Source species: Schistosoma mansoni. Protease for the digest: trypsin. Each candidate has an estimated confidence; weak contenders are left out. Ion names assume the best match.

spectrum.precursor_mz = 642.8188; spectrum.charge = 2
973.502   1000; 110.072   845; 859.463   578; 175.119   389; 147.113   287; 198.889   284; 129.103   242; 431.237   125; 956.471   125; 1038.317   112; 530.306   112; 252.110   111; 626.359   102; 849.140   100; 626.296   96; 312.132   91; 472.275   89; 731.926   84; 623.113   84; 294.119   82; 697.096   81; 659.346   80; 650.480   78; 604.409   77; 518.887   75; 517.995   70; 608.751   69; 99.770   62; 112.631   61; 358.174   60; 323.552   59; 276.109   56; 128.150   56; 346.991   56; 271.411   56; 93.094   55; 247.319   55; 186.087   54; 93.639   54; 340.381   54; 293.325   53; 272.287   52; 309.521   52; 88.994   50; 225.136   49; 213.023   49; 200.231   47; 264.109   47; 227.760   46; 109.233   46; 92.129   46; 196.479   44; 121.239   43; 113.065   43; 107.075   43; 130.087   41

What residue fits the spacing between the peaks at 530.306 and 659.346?
The difference is 129.040, which corresponds to glutamate (E), residue mass 129.043.

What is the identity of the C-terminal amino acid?
Arginine (R).

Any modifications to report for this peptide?
The answer is no.

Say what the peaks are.
imm(H) 110.07; y1 175.12; internal HN 252.11; b3-H2O 294.12; b3 312.13; y4 530.31; b6 626.30; y5 659.35; y7 859.46; y8-NH3 956.47; y8 973.50

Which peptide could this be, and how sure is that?
SSHNSLEQNLR
Assignment confidence: near certain